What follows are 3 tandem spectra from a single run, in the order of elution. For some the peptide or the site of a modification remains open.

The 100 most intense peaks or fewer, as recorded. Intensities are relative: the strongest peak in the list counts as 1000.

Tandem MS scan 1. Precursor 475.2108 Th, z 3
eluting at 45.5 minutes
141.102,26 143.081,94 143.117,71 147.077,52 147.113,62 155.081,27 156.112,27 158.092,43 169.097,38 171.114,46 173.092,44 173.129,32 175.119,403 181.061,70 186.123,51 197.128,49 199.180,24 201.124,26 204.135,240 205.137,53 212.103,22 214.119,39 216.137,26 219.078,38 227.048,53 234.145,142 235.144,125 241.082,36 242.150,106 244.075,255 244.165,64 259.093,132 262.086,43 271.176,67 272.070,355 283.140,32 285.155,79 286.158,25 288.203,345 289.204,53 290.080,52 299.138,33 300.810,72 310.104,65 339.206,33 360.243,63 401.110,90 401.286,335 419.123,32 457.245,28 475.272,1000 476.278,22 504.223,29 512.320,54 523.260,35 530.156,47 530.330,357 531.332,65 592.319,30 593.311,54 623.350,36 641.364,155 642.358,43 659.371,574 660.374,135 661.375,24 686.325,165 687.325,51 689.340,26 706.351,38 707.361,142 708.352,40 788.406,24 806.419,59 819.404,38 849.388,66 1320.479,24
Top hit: none found
A peptide near this m/z would explain some peaks: EC[Carbamidomethyl]EEIIR, charge 2, m/z 474.73; its peaks: 175.119 [y1]; 288.203 [y2]; 290.080 [b2]; 401.286 [y3]; 419.123 [b3]; 530.330 [y4]; 659.371 [y5]; 819.404 [y6]

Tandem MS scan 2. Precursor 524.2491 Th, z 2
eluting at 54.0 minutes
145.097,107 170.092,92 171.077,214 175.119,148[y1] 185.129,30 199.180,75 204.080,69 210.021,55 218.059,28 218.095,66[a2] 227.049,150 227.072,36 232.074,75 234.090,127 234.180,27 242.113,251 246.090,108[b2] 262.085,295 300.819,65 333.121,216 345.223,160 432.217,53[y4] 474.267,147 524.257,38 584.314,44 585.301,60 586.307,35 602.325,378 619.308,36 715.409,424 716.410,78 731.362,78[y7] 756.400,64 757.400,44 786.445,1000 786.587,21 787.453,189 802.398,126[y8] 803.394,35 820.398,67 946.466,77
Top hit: NMAALDAADR (0.65)
Likely co-fragmented peptide: TC[Carbamidomethyl]ALQEGLR, charge 2, m/z 524.27; its peaks: 262.085 [b2]; 333.121 [b3]; 345.223 [y3]; 474.267 [y4]; 602.325 [y5]; 715.409 [y6]; 786.445 [y7]; 946.466 [y8]

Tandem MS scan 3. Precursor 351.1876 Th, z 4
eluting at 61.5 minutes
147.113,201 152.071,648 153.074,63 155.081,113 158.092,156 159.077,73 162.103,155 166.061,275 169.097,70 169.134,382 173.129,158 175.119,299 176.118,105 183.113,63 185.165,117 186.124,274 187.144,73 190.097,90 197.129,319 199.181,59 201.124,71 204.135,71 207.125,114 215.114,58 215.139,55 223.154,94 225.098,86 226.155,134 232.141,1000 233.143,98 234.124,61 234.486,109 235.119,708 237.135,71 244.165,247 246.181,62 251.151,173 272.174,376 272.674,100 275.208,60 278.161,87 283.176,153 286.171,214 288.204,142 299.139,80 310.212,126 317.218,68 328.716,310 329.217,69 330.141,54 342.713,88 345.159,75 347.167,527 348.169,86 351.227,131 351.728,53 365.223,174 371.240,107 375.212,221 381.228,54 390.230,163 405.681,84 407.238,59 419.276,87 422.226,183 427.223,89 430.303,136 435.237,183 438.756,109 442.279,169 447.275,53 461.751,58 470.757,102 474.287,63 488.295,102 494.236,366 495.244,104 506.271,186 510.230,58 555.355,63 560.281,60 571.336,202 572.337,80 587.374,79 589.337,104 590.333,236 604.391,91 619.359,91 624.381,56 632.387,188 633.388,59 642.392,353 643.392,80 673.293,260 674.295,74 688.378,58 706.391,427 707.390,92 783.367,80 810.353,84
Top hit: no peptide assigned

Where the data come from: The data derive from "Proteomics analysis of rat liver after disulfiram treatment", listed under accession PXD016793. Biological source: Rattus norvegicus. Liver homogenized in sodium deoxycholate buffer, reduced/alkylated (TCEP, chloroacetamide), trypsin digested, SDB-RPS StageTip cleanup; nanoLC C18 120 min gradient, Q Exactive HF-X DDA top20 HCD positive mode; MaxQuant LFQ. Sample conditions: strain: Sprague-Dawley; material: liver; treatment: none (standard diet alone); dose: 0 mg/kg body weight; medium: standard diet; time: 12 weeks. Proteins were digested with trypsin. Dissociation method: HCD.